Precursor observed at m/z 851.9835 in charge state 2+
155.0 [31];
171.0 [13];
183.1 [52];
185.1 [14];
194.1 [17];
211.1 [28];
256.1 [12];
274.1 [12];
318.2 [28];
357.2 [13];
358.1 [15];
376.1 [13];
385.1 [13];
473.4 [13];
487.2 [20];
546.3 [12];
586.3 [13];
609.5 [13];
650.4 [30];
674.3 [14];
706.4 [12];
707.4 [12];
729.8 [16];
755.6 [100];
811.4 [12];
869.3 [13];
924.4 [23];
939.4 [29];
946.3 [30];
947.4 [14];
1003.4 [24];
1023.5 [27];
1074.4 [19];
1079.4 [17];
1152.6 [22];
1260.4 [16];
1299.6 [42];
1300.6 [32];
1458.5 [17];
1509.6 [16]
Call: GK(+8)PIFEVNK(+8)QDIYK(+8), 99%
Molecular formula: C60[13C]18H123N13[15N]6O22 | Bonds covered: 9 of 13 | Measured neutral mass: 1701.952 Da | Order taken from the database: G1-K2, P3-I4, N8-K9, D11-I12
Fragment ions:
  755.6 y12²⁺
  1299.6 y10
  1300.6 y10 iso1
  155.0 y1
  650.4 y10²⁺
  318.2 y2
  1023.5 y8
  924.4 y7
  1152.6 y9
  194.1 b2
  1509.6 y12
  674.3 y5
  376.1 a4
  546.3 y4
  274.1 b3-NH3

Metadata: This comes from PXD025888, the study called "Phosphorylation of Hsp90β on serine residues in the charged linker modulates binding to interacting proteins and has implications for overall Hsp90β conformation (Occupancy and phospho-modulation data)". The sample analysed here came from Homo sapiens. Tandem mass spectra were obtained on Orbitrap Fusion. Fragment tolerance: 0.5 m/z.